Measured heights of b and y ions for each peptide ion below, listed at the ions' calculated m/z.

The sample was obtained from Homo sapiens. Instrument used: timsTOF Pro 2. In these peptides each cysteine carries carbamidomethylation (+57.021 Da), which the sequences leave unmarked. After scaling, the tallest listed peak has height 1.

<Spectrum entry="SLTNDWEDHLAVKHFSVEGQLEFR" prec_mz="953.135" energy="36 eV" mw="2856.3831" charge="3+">
<mass>322.187 531.241 564.314 674.836 738.883 749.394 880.478 897.434 977.505 1064.537 1164.082 1211.533 1211.605 1282.570 1329.141 1348.664 1476.759</mass>
<intensity>0.823 1.000 0.419 0.629 0.355 0.742 0.403 0.903 0.387 0.161 0.371 0.161 0.161 0.161 0.548 0.581 0.371</intensity>
<ion>"y2" "b5" "y4" "y11^2" "y12^2" "y6" "y15^2" "b15^2" "y8" "y9" "y19^2" "b10" "y10" "b11" "y22^2" "y11" "y12"</ion>
</Spectrum>

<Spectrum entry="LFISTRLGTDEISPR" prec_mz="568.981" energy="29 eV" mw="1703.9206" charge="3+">
<mass>261.160 461.276 472.288 572.309 601.330 622.833 666.349 716.357 717.385 718.425 722.891 765.912 796.426 874.427 987.511 1233.647</mass>
<intensity>0.274 0.314 0.562 0.471 0.444 0.150 0.824 0.137 0.490 0.248 1.000 0.471 0.647 0.065 0.386 0.216</intensity>
<ion>"b2" "b4" "y4" "y10^2" "y5" "y11^2" "y12^2" "y6" "b13^2" "b6" "y13^2" "b14^2" "y14^2" "y8" "y9" "b11"</ion>
</Spectrum>

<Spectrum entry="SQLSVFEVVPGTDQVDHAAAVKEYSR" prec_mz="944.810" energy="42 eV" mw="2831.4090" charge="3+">
<mass>329.182 416.214 425.214 515.282 554.257 566.299 662.351 682.352 737.376 781.420 791.393 845.413 852.457 873.924 890.462 922.450 923.495 971.984 989.530 1021.519 1086.040 1086.583 1131.591 1143.604 1159.574 1209.108 1244.652 1252.624 1309.167</mass>
<intensity>0.360 0.573 0.124 0.124 0.921 0.697 0.112 0.135 0.629 0.820 0.112 0.753 0.292 0.629 0.461 1.000 0.247 0.730 0.236 0.315 0.540 0.247 0.112 0.112 0.573 0.517 0.112 0.360 0.360</intensity>
<ion>"b3" "b4" "y3" "b5" "y4" "y10^2" "b6" "y5" "y13^2" "y6" "b7" "y15^2" "y7" "y16^2" "b8" "y17^2" "y8" "y18^2" "b9" "y19^2" "y20^2" "b10" "y10" "b11" "y21^2" "y22^2" "b12" "y23^2" "y24^2"</ion>
</Spectrum>

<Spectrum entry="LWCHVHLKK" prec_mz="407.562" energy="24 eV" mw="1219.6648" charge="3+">
<mass>275.208 461.258 525.351 554.298 597.260 624.419 761.478 833.388 921.509</mass>
<intensity>0.879 0.655 0.896 0.655 0.362 0.172 1.000 0.948 0.207</intensity>
<ion>"y2" "y7^2" "y4" "y8^2" "b4" "y5" "y6" "b6" "y7"</ion>
</Spectrum>

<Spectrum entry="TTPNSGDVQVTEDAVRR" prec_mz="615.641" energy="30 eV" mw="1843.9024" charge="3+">
<mass>251.166 331.220 373.201 423.725 473.259 501.326 537.289 586.823 644.336 672.847 716.363 745.395 773.384 821.911 846.443 1073.570</mass>
<intensity>0.361 0.319 0.773 0.311 0.311 0.177 0.428 0.983 0.487 0.487 1.000 0.202 0.496 0.622 0.092 0.210</intensity>
<ion>"y4^2" "y2" "y6^2" "y7^2" "y8^2" "y4" "y9^2" "y10^2" "y11^2" "y12^2" "y13^2" "y6" "y14^2" "y15^2" "y7" "y9"</ion>
</Spectrum>

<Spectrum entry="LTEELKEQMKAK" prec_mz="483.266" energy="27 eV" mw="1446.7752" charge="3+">
<mass>344.182 346.245 367.697 431.744 473.224 477.285 488.286 552.808 605.344 617.329 667.853 734.387 843.446 862.482 975.566 1104.608</mass>
<intensity>0.113 0.118 0.167 0.245 0.157 0.201 0.274 0.172 1.000 0.574 0.431 0.196 0.157 0.108 0.230 0.137</intensity>
<ion>"b3" "y3" "y6^2" "y7^2" "b4" "y4" "y8^2" "y9^2" "y5" "y10^2" "y11^2" "y6" "b7" "y7" "y8" "y9"</ion>
</Spectrum>

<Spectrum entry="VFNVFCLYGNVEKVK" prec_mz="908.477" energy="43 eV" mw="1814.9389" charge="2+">
<mass>247.144 361.187 374.276 460.255 503.319 607.324 716.430 773.452 880.439 936.515 1049.599 1100.523 1209.630 1313.635 1356.698 1455.766 1569.809 1570.772 1669.841</mass>
<intensity>0.169 1.000 0.549 0.901 0.803 0.183 0.563 0.859 0.183 0.774 0.183 0.141 0.648 0.338 0.662 0.155 0.535 0.169 0.141</intensity>
<ion>"b2" "b3" "y3" "b4" "y4" "b5" "y6" "y7" "b7" "y8" "y9" "b9" "y10" "b11" "y11" "y12" "y13" "b13" "b14"</ion>
</Spectrum>

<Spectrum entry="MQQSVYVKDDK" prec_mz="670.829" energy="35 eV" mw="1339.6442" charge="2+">
<mass>262.140 388.165 475.197 505.262 574.265 604.330 767.393 866.462 953.494 1079.519 1081.552 1194.546 1209.611</mass>
<intensity>0.688 0.375 0.600 1.000 0.363 0.438 0.325 0.300 0.288 0.125 0.125 0.312 0.137</intensity>
<ion>"y2" "b3" "b4" "y4" "b5" "y5" "y6" "y7" "y8" "b9" "y9" "b10" "y10"</ion>
</Spectrum>

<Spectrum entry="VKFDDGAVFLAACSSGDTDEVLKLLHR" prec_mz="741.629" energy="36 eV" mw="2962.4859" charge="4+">
<mass>312.178 425.262 490.248 490.266 538.346 546.790 582.308 605.293 612.359 617.827 666.441 669.872 698.383 733.352 741.899 779.525 785.415 832.420 865.431 900.949 936.468 979.488 993.010 1007.636 1092.572 1122.663 1163.609 1223.711 1234.647 1338.738 1395.759 1482.791</mass>
<intensity>0.157 0.428 0.150 0.186 0.150 0.500 0.150 0.286 0.150 0.293 0.250 0.379 0.071 0.179 0.336 0.393 1.000 0.428 0.343 0.450 0.386 0.850 0.386 0.071 0.464 0.079 0.079 0.186 0.243 0.150 0.071 0.214</intensity>
<ion>"y2" "y3" "b9^2" "b4" "y4" "b10^2" "b11^2" "b5" "y10^2" "b12^2" "y5" "y11^2" "y12^2" "b7" "y13^2" "y6" "y14^2" "b8" "y15^2" "y16^2" "y17^2" "b9" "y18^2" "y8" "b10" "y9" "b11" "y10" "b12" "y11" "y12" "y13"</ion>
</Spectrum>

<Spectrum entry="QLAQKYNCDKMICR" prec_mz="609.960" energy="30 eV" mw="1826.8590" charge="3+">
<mass>313.187 335.150 354.188 411.702 448.234 491.717 548.738 561.256 579.274 630.270 694.318 707.369 758.347 793.865 822.396 850.407 982.427 1096.470 1259.533 1387.628</mass>
<intensity>0.184 0.374 0.242 0.163 0.347 0.132 0.184 0.116 1.000 0.316 0.342 0.279 0.263 0.121 0.053 0.158 0.189 0.132 0.168 0.295</intensity>
<ion>"b3" "y2" "y5^2" "y6^2" "y3" "y7^2" "y8^2" "b9^2" "y4" "y9^2" "y10^2" "y5" "y11^2" "y12^2" "y6" "y13^2" "y7" "y8" "y9" "y10"</ion>
</Spectrum>

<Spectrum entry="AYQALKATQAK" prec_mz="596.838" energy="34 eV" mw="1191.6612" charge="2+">
<mass>235.108 346.208 363.166 434.203 447.256 518.293 547.287 646.388 746.420 759.472 830.509 847.467 958.568</mass>
<intensity>0.505 0.752 0.516 0.505 0.474 0.979 0.546 0.866 0.412 0.474 1.000 0.412 0.124</intensity>
<ion>"b2" "y3" "b3" "b4" "y4" "y5" "b5" "y6" "b7" "y7" "y8" "b8" "y9"</ion>
</Spectrum>

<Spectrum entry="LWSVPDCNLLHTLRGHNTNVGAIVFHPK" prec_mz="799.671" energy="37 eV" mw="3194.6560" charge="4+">
<mass>244.166 300.171 314.184 387.203 583.324 627.361 717.386 745.897 775.395 811.482 823.947 868.504 931.013 967.572 999.543 1056.085 1081.615 1169.648</mass>
<intensity>1.000 0.670 0.977 0.165 0.306 0.129 0.553 0.553 0.235 0.247 0.247 0.741 0.271 0.588 0.376 0.153 0.271 0.365</intensity>
<ion>"y2" "b2" "y5^2" "b3" "b5" "y5" "y13^2" "y14^2" "b13^2" "y7" "y15^2" "y8" "y17^2" "y9" "y18^2" "y19^2" "y10" "y21^2"</ion>
</Spectrum>

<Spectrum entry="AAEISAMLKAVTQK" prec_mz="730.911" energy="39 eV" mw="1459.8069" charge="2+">
<mass>272.124 376.219 385.208 472.240 475.287 543.277 546.325 674.318 674.420 787.504 918.544 986.534 989.581 1076.613 1085.602 1186.650 1189.697</mass>
<intensity>1.000 0.388 0.482 0.600 0.376 0.447 0.859 0.294 0.624 0.129 0.259 0.235 0.271 0.894 0.376 0.647 0.247</intensity>
<ion>"b3" "y3" "b4" "b5" "y4" "b6" "y5" "b7" "y6" "y7" "y8" "b10" "y9" "y10" "b11" "b12" "y11"</ion>
</Spectrum>

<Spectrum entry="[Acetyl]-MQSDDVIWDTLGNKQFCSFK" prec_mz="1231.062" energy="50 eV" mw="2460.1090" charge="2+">
<mass>541.244 619.203 718.271 816.371 831.355 944.466 1115.530 1132.462 1329.662 1444.689 1630.768</mass>
<intensity>0.600 0.167 0.367 1.000 0.667 0.183 0.383 0.367 0.833 0.450 0.800</intensity>
<ion>"y4" "b5" "b6" "y6" "b7" "y7" "y9" "b9" "y11" "y12" "y13"</ion>
</Spectrum>